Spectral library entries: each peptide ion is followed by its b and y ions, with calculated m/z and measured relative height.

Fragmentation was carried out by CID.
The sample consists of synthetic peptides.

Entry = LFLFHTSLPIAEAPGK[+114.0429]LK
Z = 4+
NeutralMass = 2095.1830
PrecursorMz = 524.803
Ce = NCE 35
#|m/z|int|ion
1|260.20|2|y2
2|261.16|15|b2
3|328.71|100|y5(2+)
4|329.69|4|b5(2+)
5|364.23|17|y6(2+)
6|374.24|3|b3
7|380.21|10|b6(2+)
8|417.59|1|y11(3+)
9|423.73|2|b7(2+)
10|428.75|5|y7(2+)
11|446.60|1|y12(3+)
12|464.27|4|y8(2+)
13|480.27|5|b8(2+)
14|502.33|2|y3
15|528.80|2|b9(2+)
16|559.36|9|y4
17|569.33|19|y10(2+)
18|574.99|11|y15(3+)
19|585.34|14|b10(2+)
20|612.68|89|y16(3+)
21|613.01|22|b16(3+)
22|620.86|17|b11(2+)
23|625.88|1|y11(2+)
24|650.70|2|b17(3+)
25|656.41|80|y5
26|658.37|7|b5
27|661.71|21|y17(3+)
28|669.39|2|y12(2+)
29|685.38|59|b12(2+)
30|719.92|1|y13(2+)
31|720.90|15|b13(2+)
32|727.45|5|y6
33|769.42|2|b14(2+)
34|788.45|1|y14(2+)
35|846.45|2|b7
36|856.49|1|y7
37|927.53|1|y8
38|959.53|6|b8
39|1169.67|1|b10

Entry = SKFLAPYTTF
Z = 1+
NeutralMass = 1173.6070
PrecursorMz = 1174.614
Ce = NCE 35
#|m/z|int|ion
1|368.18|1|y3
2|476.29|2|b4
3|547.32|28|b5
4|628.30|100|y5
5|644.38|3|b6
6|699.33|25|y6
7|807.44|20|b7
8|812.42|3|y7
9|908.49|35|b8
10|959.49|6|y8
11|1009.54|65|b9

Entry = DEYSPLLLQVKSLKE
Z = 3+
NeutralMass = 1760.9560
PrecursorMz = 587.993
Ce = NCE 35
#|m/z|int|ion
1|245.08|18|b2
2|408.14|6|b3
3|472.79|2|y8(2+)
4|495.17|5|b4
5|529.33|2|y9(2+)
6|604.37|1|y5
7|634.40|29|y11(2+)
8|677.92|35|y12(2+)
9|759.45|100|y13(2+)
10|807.96|1|b14(2+)

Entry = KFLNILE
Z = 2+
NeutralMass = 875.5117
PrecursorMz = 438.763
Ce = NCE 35
#|m/z|int|ion
1|148.06|33|y1
2|261.14|19|y2
3|276.17|2|b2
4|308.69|1|b5(2+)
5|365.24|39|b6(2+)
6|374.23|6|y3
7|389.25|11|b3
8|488.27|9|y4
9|503.30|7|b4
10|601.36|3|y5
11|616.38|47|b5
12|729.47|100|b6